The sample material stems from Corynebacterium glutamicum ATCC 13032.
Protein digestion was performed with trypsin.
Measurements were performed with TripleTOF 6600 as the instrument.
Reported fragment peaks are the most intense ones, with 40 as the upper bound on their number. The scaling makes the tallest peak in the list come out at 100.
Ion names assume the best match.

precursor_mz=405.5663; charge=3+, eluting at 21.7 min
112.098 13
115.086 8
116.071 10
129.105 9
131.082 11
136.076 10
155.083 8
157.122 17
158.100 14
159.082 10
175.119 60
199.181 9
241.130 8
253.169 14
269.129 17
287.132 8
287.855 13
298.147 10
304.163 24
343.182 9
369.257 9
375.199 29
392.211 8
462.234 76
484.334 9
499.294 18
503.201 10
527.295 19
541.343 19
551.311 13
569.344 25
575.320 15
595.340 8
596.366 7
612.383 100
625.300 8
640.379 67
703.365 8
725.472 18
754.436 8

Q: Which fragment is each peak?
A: 175.119 y1; 199.181 a2; 287.132 y2-NH3; 304.163 y2; 343.182 y7-H2O++; 375.199 y3; 462.234 y4; 551.311 y10++; 569.344 b5; 575.320 y5; 612.383 a6; 640.379 b6; 703.365 y7

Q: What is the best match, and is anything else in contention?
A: ILREGAISAER, near certain, 99%